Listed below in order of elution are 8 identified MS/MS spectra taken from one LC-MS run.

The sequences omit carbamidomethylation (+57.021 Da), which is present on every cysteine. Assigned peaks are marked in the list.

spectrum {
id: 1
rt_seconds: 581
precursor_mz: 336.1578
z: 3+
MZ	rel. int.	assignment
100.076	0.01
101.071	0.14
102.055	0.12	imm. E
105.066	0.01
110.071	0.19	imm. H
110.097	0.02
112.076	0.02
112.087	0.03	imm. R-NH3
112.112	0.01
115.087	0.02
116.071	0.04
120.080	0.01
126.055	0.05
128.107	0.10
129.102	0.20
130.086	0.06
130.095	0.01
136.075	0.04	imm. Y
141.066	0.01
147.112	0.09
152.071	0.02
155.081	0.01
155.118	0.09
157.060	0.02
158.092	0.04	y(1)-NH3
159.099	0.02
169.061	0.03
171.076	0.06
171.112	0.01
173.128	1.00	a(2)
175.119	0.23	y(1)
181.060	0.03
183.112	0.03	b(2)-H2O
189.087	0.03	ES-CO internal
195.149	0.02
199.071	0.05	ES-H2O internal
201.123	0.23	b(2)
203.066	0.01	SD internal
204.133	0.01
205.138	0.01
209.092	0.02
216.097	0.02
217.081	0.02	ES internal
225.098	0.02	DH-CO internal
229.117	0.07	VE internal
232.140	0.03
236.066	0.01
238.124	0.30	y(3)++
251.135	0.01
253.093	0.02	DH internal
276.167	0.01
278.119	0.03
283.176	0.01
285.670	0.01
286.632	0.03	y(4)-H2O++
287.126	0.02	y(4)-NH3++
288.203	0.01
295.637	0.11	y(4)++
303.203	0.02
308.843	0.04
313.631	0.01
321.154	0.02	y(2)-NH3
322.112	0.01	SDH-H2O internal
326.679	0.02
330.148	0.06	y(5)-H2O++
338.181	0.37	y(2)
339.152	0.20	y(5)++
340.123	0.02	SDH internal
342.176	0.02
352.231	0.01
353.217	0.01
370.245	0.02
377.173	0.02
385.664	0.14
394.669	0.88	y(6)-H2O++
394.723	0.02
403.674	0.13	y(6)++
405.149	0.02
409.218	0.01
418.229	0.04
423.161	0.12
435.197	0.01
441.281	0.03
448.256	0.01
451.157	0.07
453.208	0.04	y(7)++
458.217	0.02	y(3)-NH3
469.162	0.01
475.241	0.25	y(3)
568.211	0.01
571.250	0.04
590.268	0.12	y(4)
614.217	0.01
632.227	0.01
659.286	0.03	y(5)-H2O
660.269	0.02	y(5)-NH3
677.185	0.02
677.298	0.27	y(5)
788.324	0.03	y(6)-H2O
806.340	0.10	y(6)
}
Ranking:
1) TVESDHYR: 99%
Formula: C42H63N13O16 | Theoretical neutral mass: 1005.4516 Da | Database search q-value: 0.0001

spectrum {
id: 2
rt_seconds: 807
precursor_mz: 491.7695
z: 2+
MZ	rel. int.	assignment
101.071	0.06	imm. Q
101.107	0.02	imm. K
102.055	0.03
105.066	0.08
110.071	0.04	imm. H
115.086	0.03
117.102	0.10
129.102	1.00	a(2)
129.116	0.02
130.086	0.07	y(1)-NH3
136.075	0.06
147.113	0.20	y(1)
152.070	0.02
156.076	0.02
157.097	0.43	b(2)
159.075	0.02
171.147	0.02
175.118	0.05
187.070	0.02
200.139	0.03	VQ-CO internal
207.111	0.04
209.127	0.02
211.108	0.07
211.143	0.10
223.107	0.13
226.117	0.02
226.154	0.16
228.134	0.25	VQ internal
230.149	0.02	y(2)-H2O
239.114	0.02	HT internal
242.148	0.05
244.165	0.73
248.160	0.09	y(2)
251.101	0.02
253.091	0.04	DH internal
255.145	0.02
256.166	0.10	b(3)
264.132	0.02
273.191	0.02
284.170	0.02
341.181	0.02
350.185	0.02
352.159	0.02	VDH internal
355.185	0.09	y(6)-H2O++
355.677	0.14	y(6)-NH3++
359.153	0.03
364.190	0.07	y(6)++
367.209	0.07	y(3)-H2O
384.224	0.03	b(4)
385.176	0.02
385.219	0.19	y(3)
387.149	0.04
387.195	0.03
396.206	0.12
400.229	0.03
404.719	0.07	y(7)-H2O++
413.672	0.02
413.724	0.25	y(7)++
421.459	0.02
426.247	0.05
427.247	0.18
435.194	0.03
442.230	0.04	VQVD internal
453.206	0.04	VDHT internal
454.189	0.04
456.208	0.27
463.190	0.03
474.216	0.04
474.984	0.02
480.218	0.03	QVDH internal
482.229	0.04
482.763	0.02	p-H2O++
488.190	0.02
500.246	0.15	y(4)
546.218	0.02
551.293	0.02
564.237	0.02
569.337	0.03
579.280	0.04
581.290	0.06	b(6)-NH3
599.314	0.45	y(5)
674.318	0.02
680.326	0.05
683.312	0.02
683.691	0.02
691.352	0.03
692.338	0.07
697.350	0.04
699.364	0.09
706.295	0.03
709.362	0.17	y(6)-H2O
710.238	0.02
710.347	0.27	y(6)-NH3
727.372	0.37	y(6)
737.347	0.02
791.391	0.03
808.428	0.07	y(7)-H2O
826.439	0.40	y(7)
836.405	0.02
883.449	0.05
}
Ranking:
1) GVVQVDHTK: 99%
Formula: C42H71N13O14 | Theoretical neutral mass: 981.5243 Da | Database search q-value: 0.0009

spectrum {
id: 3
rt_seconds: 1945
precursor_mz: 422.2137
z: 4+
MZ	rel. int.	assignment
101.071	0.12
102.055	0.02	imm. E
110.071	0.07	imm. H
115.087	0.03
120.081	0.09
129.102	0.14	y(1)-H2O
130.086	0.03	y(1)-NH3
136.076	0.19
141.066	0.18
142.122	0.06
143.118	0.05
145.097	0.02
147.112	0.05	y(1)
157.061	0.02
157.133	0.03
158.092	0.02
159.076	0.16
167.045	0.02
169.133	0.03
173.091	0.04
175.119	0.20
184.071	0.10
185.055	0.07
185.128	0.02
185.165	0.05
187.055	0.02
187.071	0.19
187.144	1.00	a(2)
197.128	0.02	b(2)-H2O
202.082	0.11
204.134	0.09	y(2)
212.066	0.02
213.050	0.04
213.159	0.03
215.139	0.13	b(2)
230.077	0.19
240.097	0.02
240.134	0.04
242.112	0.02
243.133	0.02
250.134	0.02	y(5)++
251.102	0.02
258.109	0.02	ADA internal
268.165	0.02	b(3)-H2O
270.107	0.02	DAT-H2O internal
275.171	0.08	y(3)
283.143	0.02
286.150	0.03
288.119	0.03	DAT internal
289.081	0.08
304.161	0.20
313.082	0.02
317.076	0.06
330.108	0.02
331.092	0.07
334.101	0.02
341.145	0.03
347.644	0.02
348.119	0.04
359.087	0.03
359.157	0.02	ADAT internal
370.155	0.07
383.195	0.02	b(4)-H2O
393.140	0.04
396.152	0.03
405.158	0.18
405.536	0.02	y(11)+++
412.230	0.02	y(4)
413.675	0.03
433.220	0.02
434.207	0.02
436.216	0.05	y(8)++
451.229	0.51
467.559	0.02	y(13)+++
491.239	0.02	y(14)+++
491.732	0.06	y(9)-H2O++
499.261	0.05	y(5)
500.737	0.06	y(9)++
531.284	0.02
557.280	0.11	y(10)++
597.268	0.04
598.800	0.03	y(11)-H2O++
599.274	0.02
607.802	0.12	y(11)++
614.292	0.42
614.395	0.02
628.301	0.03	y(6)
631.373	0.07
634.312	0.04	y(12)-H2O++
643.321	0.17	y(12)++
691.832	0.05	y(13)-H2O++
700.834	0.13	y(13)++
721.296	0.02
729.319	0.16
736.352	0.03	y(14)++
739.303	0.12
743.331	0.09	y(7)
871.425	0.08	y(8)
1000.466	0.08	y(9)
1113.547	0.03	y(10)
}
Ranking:
1) TIADATIEKDESHAGK: 99%
Formula: C70H116N20O28 | Theoretical neutral mass: 1684.8268 Da | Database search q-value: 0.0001

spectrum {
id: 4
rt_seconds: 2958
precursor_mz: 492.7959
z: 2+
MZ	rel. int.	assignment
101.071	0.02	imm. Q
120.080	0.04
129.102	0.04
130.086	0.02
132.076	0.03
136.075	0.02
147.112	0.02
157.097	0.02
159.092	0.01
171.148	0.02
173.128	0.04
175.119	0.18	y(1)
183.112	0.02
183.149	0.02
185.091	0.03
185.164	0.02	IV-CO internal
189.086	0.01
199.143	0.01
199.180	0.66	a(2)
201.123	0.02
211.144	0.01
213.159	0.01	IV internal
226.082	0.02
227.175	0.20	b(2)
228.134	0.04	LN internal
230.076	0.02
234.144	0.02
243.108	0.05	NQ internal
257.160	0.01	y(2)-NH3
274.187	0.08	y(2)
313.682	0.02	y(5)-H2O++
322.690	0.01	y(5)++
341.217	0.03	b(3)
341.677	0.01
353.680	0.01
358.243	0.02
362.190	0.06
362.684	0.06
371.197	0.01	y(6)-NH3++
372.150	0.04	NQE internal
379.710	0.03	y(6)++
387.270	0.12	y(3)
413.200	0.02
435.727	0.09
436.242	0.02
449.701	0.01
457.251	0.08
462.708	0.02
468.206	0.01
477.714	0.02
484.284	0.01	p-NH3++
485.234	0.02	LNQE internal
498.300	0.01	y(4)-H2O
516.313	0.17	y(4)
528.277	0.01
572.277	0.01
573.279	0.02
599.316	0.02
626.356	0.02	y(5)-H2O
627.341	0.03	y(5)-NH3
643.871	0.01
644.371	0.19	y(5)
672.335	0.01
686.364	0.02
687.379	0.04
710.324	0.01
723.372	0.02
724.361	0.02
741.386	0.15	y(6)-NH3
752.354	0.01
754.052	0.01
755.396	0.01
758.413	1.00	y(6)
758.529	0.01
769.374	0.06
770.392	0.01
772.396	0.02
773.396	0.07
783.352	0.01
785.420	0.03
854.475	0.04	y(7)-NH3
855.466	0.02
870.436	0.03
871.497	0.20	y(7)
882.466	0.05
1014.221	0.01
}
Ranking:
1) LLNQEIVR: 99%
Formula: C43H77N13O13 | Theoretical neutral mass: 983.5764 Da | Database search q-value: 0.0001

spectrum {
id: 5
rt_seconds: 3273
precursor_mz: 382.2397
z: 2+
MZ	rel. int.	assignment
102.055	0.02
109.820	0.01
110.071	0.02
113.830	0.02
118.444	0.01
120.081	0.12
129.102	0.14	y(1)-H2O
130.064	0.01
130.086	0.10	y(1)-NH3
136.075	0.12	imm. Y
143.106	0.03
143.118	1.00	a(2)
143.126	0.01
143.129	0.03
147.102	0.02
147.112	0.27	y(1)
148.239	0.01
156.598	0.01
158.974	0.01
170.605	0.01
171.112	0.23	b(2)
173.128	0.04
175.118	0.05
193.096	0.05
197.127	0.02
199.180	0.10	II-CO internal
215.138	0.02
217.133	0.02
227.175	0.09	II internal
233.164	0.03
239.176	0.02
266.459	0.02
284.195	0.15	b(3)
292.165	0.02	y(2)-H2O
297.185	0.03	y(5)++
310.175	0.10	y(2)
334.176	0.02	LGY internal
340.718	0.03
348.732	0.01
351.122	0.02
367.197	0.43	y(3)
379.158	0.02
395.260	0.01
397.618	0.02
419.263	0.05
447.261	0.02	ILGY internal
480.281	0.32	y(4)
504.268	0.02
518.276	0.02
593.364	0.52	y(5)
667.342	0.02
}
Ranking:
1) GIILGYK: 98%
Formula: C37H62N8O9 | Theoretical neutral mass: 762.4640 Da | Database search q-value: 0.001

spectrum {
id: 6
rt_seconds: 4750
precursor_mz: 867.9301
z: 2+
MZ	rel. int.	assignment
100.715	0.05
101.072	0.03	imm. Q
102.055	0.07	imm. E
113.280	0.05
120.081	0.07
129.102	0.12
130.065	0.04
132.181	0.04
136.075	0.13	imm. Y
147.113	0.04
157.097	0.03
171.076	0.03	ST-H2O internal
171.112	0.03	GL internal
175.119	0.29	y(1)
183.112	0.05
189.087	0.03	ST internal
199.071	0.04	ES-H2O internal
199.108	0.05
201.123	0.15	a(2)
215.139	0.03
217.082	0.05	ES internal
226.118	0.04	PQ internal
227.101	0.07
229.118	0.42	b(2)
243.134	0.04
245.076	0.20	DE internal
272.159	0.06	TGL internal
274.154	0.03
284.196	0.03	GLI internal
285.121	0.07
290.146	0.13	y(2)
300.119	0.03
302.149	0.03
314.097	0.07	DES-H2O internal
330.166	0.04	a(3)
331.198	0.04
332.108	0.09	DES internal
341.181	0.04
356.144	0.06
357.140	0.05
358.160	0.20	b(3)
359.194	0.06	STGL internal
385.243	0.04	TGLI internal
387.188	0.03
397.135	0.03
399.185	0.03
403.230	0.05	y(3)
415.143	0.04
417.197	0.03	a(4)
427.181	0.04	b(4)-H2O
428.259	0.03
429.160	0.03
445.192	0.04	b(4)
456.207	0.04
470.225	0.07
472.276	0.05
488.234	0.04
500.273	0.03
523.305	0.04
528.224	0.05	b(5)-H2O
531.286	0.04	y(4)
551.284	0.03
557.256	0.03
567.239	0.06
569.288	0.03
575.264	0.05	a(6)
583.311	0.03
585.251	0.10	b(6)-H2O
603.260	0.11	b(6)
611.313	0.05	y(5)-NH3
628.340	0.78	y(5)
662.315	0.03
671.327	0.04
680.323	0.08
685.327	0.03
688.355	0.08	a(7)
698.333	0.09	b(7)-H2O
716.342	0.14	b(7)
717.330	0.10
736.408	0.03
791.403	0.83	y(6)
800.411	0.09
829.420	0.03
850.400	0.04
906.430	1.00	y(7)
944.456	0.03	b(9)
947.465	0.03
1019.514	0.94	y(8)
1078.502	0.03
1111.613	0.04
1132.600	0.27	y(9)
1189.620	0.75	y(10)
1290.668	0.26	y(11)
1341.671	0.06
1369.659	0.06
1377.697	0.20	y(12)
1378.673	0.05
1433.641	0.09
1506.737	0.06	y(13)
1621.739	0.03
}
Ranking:
1) LDESTGLIDYPQIDR: 99%
Formula: C75H119N19O28 | Theoretical neutral mass: 1733.8472 Da | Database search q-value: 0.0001

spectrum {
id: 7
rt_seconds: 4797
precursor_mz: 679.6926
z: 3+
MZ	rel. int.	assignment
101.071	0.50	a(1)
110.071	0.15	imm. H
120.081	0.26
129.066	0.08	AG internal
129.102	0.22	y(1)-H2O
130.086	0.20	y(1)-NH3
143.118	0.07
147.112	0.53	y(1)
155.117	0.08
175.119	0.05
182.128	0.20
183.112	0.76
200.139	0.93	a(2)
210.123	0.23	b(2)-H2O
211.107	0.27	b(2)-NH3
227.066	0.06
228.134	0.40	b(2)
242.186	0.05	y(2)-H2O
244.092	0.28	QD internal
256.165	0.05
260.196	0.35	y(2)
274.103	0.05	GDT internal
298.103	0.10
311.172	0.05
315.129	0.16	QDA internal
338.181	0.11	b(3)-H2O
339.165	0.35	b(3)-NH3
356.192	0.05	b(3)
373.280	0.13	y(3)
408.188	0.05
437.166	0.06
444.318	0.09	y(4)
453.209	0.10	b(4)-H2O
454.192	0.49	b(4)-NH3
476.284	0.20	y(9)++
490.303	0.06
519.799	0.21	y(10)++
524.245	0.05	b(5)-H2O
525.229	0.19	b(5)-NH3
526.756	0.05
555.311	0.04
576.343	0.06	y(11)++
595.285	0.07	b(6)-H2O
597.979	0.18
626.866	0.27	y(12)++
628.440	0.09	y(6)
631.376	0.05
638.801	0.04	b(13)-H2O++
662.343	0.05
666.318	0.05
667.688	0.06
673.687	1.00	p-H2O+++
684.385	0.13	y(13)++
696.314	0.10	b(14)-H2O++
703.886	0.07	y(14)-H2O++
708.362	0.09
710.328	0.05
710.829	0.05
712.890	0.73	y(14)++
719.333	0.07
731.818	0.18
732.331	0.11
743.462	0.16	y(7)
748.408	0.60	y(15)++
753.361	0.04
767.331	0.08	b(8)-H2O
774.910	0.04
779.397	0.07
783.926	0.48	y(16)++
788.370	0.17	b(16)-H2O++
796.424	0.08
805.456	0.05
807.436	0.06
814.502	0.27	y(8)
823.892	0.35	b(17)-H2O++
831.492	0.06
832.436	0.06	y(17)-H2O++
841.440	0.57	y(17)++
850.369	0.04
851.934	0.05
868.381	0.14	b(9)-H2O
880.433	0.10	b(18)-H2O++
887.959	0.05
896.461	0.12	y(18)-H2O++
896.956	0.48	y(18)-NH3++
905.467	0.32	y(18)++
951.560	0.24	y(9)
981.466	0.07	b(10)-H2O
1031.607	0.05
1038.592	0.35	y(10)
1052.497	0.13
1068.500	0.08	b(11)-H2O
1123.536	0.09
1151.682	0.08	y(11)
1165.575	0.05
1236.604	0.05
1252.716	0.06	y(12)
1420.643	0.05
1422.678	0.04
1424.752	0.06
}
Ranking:
1) QVQDAAGDTLSHADALALIK: 99%
Formula: C87H145N25O31 | Theoretical neutral mass: 2036.0538 Da | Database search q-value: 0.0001
Probably mixed in: AAIATVSLGVLQSK [z=2] - b(3) 256.165, y(6) 631.376, y(8) 831.492, y(10) 1031.607

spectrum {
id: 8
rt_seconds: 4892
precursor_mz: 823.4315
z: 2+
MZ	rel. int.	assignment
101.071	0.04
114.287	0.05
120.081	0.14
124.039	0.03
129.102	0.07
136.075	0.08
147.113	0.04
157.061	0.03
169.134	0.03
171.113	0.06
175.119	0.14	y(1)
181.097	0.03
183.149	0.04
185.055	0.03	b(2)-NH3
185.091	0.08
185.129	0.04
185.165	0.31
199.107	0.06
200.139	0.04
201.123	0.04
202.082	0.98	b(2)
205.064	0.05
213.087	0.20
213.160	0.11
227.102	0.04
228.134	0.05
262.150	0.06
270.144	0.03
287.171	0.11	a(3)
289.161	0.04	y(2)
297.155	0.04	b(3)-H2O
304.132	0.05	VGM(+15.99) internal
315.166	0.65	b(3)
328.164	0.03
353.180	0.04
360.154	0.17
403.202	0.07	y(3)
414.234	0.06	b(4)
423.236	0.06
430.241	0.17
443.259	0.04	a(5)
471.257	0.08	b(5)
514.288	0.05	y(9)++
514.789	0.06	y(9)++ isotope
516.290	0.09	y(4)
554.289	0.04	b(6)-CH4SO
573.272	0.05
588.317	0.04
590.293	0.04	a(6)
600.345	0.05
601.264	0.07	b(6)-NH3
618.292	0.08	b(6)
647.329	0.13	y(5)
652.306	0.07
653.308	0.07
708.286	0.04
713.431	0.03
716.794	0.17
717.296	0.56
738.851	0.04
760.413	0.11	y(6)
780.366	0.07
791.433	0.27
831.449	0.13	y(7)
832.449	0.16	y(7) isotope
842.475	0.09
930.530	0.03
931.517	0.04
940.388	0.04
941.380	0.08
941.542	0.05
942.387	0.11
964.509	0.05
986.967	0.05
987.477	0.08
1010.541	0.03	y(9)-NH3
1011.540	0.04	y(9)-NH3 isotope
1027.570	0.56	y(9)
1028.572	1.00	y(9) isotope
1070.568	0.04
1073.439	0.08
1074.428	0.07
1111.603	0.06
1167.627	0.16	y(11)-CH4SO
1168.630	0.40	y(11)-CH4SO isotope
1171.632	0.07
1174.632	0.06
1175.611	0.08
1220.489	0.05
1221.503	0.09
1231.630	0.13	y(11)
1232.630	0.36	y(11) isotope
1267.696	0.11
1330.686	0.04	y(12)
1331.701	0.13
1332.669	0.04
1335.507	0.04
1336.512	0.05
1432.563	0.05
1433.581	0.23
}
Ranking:
1) SNIVGM(+15.99)PVALMLNNR isolated at M+1: 90%
Formula: C69H121N21O21S2 | Theoretical neutral mass: 1643.8487 Da

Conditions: Source species: Marchantia polymorpha. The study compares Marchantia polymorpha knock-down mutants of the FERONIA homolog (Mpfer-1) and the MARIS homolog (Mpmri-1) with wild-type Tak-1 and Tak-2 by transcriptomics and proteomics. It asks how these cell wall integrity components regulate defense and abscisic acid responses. The protease used was trypsin. MS2 spectra: HCD, acquired on Q Exactive Plus.